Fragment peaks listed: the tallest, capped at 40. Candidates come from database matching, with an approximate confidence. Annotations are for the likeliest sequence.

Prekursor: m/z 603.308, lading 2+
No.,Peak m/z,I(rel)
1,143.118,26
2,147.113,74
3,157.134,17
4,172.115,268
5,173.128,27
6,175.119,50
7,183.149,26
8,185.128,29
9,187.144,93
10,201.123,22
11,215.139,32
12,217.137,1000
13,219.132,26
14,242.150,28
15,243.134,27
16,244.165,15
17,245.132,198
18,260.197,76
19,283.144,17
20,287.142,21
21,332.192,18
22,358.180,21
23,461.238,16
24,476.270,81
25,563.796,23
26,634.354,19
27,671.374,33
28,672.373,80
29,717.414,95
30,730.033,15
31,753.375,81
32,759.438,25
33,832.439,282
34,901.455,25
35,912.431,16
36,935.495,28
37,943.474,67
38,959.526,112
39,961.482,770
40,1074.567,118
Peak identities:
147.113: y1
260.197: y2
476.270: y4
717.414: y6
832.439: y7
961.482: y8
1074.567: y9
245.132: b2
943.474: y8-H2O
217.137: a2
215.139: internal IE-CO
242.150: internal LQ
243.134: internal IE
Proposed sequence: MIEDLQSELK 99%
Mods: none | Calculated mass: 1204.6009 Da | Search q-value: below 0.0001 | Protein: Structural maintenance of chromosomes protein 5 (Smc5, Q8CG46) | Residues the ladder does not order: L5-Q6, S7-E8

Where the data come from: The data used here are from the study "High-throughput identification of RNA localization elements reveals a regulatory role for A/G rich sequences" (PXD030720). Organism: Mus musculus. Conditions of this sample: material: RNA pull-down eluate from differentiated neuronal cell lysate; extract: desthiobiotinylated RNA affinity purification. Proteins were subjected to digestion with trypsin. Instrument used: Q Exactive HF. The software merged each recognised isotope cluster into one peak at charge 1.